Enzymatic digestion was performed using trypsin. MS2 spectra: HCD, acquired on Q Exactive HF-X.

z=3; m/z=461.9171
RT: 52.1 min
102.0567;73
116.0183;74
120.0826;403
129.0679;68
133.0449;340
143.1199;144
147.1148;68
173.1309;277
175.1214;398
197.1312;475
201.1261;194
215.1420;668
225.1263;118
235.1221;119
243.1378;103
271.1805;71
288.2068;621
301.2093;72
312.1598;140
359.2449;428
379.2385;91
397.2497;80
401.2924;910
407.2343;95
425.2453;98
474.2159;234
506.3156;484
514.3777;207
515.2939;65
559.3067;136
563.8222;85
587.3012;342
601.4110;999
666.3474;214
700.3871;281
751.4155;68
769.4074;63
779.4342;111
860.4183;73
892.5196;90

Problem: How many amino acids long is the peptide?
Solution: 12 amino acid residues.

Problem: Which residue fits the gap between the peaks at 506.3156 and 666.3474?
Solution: The two peaks differ by 160.0318; this matches cysteine (C) with carbamidomethylation, residue mass 160.0306.

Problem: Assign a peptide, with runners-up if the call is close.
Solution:
* EGAPHILC(+57.02)FALR (prob. 0.99)

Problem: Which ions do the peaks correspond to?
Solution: y2 (288.2068), y4 (506.3156), y3 (359.2449), imm F (120.0826), y1 (175.1214), b6-H2O (587.3012), imm C(cam) (133.0449), b7-H2O (700.3871), b5-H2O (474.2159), y5 (666.3474), int(PH) (235.1221), y6 (779.4342), y7 (892.5196), y9++ (563.8222), b8-H2O (860.4183), a1 (102.0567), y2-NH3 (271.1805), int(GA) (129.0679), y8++ (515.2939)

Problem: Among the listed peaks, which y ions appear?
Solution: y1, y2, y3, y4, y5, y6, y7, y8 and y9.

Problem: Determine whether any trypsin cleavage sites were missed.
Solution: No missed cleavages.

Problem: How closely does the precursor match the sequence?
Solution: Computed m/z 461.9116, giving +12.0 ppm error.